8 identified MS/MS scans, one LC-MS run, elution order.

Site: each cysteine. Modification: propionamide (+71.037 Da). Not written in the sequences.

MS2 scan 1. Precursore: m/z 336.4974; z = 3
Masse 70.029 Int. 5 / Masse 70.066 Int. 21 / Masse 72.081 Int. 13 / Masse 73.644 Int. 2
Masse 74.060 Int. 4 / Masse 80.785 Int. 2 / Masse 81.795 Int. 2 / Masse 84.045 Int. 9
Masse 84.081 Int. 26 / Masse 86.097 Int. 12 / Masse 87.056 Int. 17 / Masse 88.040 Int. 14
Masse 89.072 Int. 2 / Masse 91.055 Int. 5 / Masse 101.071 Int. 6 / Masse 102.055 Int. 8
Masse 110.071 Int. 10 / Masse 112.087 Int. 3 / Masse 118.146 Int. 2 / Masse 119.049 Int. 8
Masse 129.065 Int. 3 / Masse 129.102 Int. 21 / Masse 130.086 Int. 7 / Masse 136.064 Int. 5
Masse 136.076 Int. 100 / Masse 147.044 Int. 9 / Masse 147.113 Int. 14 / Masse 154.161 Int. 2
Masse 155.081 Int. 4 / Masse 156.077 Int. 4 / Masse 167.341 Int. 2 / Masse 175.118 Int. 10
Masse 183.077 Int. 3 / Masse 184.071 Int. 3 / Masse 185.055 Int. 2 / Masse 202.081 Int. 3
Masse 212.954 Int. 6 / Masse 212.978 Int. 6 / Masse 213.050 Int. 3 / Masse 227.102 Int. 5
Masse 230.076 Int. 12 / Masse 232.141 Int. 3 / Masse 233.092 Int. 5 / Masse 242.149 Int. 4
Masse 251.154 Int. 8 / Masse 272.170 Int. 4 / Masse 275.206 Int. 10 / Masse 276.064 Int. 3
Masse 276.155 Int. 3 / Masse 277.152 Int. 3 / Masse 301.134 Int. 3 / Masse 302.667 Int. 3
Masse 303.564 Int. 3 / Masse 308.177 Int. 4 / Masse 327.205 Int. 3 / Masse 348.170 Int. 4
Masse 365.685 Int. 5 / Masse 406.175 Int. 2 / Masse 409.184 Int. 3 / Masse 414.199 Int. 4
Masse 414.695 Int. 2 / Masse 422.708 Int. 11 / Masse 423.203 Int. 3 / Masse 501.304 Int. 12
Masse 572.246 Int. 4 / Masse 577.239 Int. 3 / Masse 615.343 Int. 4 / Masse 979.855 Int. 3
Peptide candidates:
#1 YNDNPEKK (0.99)
Modifications: none
Organism: Bos taurus
Precursor neutral mass: 1006.470 Da
Identified fragments:
P immonium 70.066
y1++ 74.060
E-H2O immonium 84.045
K-NH3 immonium 84.081
N immonium 87.056
D immonium 88.040
E immonium 102.055
y1-H2O 129.102
y1-NH3 130.086
Y immonium 136.076
y1 147.113
internal ND-CO 202.081
internal PE 227.102
internal ND 230.076
y4-H2O++ 242.149
y4++ 251.154
y2 275.206
y5++ 308.177
y6++ 365.685
y7-NH3++ 414.199
y7++ 422.708
y4 501.304
y5 615.343

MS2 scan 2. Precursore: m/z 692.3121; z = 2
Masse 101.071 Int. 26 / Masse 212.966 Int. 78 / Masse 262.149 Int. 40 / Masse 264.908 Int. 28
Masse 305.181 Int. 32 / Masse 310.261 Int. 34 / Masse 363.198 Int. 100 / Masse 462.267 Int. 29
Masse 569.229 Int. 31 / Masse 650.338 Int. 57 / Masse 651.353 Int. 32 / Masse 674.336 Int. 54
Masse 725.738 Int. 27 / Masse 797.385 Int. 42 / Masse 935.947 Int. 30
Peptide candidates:
#1 ESQNQM(ox)STVTSR (0.90)
Modifications: oxidation on M6
Organism: Bos taurus
Precursor neutral mass: 1382.610 Da
Identified fragments:
Q immonium 101.071
y2 262.149
y3 363.198
y4 462.267
b5-H2O 569.229
y6 650.338
y7 797.385

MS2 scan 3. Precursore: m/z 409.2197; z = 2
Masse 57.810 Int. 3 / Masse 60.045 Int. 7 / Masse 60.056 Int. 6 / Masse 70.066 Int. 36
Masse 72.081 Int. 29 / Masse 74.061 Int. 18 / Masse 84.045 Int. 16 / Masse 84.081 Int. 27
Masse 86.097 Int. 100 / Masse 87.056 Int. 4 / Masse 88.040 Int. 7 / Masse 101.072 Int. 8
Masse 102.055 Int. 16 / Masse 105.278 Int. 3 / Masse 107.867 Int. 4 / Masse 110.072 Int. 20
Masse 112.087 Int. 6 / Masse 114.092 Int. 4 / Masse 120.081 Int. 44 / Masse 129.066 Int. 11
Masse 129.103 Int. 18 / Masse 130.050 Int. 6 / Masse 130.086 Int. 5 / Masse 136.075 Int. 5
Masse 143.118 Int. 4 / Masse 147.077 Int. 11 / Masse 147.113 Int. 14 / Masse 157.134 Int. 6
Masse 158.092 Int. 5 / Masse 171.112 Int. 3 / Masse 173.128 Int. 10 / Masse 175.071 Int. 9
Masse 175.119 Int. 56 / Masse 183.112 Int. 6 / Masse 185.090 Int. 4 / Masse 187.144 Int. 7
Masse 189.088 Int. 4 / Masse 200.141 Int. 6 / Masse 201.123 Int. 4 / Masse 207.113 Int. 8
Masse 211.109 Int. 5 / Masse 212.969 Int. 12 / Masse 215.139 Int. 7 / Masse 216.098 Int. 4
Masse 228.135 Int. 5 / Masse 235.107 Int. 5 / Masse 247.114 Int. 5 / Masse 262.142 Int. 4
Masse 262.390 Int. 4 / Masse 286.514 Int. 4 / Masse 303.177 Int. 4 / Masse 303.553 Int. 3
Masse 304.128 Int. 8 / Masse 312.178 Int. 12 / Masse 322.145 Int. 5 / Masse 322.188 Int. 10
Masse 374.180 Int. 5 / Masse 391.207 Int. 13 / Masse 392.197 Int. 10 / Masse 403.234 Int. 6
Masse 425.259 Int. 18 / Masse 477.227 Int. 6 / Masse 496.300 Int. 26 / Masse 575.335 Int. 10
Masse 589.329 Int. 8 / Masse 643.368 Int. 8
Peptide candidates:
#1 SSFALHR (0.98)
Modifications: none
Precursor neutral mass: 816.425 Da
Identified fragments:
a1 60.045
L/I immonium 86.097
H immonium 110.072
R-NH3 immonium 112.087
F immonium 120.081
a2 147.077
y1-NH3 158.092
b2 175.071
y1 175.119
internal SF-CO 207.113
internal SF 235.107
b3-H2O 304.128
y2 312.178
y5++ 322.188
y3 425.259
y4 496.300
y5 643.368

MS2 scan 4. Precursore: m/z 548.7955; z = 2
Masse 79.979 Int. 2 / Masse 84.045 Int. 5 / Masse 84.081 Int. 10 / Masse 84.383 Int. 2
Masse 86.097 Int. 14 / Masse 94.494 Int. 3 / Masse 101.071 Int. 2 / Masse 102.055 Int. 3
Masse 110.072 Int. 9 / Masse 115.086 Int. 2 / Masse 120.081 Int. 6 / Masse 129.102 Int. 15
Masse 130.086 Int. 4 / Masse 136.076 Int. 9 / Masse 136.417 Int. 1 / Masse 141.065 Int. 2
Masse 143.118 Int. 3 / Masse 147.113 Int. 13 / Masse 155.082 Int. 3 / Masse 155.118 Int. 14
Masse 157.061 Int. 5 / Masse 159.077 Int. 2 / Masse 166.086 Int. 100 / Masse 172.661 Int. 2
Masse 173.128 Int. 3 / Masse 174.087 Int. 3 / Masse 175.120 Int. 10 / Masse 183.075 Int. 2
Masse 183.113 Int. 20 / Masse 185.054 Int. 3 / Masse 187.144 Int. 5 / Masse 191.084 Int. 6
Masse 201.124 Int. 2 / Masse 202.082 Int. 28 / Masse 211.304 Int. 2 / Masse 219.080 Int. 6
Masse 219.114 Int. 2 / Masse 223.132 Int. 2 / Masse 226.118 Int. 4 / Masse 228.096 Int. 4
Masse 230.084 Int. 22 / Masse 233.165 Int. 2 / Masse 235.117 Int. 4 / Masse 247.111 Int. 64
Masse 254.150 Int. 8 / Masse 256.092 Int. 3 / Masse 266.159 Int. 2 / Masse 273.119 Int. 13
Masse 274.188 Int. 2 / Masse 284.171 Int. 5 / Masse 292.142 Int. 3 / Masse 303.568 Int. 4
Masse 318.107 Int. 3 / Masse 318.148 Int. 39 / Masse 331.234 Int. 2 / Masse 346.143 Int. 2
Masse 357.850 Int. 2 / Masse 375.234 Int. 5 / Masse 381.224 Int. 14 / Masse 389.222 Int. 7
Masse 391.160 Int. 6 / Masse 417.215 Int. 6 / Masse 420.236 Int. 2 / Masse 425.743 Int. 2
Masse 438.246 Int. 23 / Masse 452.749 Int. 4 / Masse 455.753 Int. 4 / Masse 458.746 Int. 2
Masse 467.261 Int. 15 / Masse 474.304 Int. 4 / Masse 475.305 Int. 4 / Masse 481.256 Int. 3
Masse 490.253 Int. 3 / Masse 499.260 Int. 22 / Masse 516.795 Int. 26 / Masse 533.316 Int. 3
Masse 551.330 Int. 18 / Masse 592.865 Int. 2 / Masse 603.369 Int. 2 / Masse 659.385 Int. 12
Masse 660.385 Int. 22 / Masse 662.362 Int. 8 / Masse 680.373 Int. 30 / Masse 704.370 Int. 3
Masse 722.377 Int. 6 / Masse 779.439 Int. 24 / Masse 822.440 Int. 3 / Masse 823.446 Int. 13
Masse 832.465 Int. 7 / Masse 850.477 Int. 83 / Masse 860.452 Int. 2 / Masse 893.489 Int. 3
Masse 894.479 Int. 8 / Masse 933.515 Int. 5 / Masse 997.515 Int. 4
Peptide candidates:
#1 VM(ox)AVELGPHK (0.99)
Modifications: oxidation on M2
Organism: Bos taurus
Precursor neutral mass: 1095.576 Da
Identified fragments:
E-H2O immonium 84.045
K-NH3 immonium 84.081
L/I immonium 86.097
E immonium 102.055
H immonium 110.072
y1-H2O 129.102
y1-NH3 130.086
y1 147.113
internal GP 155.082
b2-CH4SO 183.113
internal M(ox)A-CO 191.084
internal M(ox)A 219.080
a2 219.114
internal PH 235.117
b2 247.111
b3-CH4SO 254.150
y2-H2O 266.159
y2 284.171
internal GPH 292.142
b3 318.148
y3 381.224
a4 389.222
b4 417.215
y4-H2O 420.236
y8++ 425.743
y4 438.246
y9-CH4SO++ 467.261
y9-H2O++ 490.253
y9++ 499.260
precursor-CH4SO++ 516.795
y5 551.330
y6-H2O 662.362
y6 680.373
y7 779.439
y8-H2O 832.465
y8 850.477
y9-CH4SO 933.515
y9 997.515
Likely interfering peptide: SNAYGQVTVR (2+), giving y1 175.120, b2 202.082, b3 273.119, y2 274.188, y3 375.234, y4 474.304, y6 659.385, y8 893.489

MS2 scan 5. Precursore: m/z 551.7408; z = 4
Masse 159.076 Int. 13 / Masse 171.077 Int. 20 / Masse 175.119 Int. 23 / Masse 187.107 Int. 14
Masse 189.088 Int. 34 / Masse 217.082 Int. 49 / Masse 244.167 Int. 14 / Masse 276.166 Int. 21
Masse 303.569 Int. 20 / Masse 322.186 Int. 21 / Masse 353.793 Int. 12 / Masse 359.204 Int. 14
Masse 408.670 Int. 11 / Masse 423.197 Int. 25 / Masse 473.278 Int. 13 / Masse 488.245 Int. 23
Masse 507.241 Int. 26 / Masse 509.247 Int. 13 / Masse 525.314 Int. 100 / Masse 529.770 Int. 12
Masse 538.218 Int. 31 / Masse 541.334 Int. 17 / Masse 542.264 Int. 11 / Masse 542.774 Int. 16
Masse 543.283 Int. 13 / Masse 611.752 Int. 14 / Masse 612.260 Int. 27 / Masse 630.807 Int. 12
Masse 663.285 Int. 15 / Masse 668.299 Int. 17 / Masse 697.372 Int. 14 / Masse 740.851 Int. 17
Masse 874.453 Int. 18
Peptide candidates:
#1 SEEDGKEYHFISTEEM(ox)TR (0.90)
Modifications: oxidation on M16
Organism: Bos taurus
Precursor neutral mass: 2202.934 Da
Identified fragments:
y1 175.119
a2 189.088
b2 217.082
y2 276.166
y3-CH4SO 359.204
y3 423.197
y4-CH4SO 488.245
b9++ 538.218
b10++ 611.752
y16+++ 663.285
b11++ 668.299

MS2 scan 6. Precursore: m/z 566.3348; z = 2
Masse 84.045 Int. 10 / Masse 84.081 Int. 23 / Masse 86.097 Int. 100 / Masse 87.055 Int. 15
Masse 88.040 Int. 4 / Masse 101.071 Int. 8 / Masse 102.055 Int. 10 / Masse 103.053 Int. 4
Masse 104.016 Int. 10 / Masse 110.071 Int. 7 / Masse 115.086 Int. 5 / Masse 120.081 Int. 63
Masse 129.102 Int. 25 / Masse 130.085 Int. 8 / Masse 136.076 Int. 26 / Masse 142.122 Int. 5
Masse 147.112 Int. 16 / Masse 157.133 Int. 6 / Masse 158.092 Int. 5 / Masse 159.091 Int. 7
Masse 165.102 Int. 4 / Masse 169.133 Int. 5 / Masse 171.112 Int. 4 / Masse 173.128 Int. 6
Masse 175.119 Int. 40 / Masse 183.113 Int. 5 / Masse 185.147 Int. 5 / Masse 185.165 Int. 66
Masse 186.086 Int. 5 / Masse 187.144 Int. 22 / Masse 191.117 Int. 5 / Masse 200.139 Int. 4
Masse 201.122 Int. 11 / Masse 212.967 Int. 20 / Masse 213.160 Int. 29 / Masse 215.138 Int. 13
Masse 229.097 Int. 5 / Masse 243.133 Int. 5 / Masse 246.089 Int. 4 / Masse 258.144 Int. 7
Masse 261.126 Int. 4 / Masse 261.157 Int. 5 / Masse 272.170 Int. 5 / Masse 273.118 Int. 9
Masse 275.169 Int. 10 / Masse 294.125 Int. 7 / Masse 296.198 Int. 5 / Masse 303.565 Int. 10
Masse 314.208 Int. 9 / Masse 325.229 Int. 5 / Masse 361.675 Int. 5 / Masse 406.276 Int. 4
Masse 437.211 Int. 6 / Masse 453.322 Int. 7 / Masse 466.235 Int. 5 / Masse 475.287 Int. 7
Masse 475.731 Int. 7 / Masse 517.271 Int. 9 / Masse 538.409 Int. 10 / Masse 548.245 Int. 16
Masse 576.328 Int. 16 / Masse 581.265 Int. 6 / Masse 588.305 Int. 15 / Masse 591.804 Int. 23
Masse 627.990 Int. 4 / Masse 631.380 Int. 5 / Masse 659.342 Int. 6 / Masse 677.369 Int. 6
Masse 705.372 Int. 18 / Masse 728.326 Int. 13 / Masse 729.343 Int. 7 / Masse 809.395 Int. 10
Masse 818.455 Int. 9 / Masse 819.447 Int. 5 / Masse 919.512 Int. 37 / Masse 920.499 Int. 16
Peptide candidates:
#1 LVTLETSIQK (0.99)
Modifications: none
Organism: Bos taurus
Precursor neutral mass: 1130.655 Da
Identified fragments:
E-H2O immonium 84.045
K-NH3 immonium 84.081
L/I immonium 86.097
Q immonium 101.071
E immonium 102.055
y1-H2O 129.102
y1-NH3 130.085
y1 147.112
a2 185.165
b2 213.160
y2-NH3 258.144
y2 275.169
b3-H2O 296.198
b3 314.208
y4 475.287
y5 576.328
y6 705.372
y7 818.455
y8 919.512

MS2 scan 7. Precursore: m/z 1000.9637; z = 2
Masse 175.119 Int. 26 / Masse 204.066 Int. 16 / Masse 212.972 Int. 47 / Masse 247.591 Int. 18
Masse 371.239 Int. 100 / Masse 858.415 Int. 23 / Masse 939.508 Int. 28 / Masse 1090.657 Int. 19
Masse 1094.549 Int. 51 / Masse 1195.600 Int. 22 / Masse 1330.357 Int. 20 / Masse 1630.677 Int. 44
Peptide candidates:
#1 AFEDDDITHVEGSVDPVR (0.90)
Modifications: none
Organism: Bos taurus
Precursor neutral mass: 1999.913 Da
Identified fragments:
y1 175.119
y3 371.239
y8 858.415
y10 1094.549
y11 1195.600
b15 1630.677

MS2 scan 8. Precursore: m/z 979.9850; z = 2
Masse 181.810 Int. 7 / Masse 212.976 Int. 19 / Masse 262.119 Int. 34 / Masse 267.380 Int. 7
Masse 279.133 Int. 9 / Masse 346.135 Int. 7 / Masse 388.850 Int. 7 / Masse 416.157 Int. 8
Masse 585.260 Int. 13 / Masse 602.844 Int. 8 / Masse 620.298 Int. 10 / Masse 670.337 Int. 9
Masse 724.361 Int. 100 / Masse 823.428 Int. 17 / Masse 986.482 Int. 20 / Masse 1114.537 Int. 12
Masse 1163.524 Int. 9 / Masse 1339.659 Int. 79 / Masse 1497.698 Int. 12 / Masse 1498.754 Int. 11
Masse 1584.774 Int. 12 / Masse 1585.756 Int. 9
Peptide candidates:
#1 FNLSGTPQQYVPYSTTR (0.90)
Modifications: none
Precursor neutral mass: 1957.955 Da
Identified fragments:
b2 262.119
b6 620.298
y11++ 670.337
y6 724.361
y7 823.428
y8 986.482
y9 1114.537
y11 1339.659
y14 1584.774

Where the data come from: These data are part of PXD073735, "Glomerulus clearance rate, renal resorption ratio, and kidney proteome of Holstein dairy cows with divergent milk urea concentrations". The sample under study is from Bos taurus. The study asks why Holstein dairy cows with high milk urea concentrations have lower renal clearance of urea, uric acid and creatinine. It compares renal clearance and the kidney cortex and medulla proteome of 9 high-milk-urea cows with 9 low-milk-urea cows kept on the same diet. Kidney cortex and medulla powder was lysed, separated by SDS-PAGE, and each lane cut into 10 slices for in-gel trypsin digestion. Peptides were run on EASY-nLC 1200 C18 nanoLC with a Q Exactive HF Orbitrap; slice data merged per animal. Proteolytic enzyme: trypsin. What were the spectra measured on? Q Exactive HF.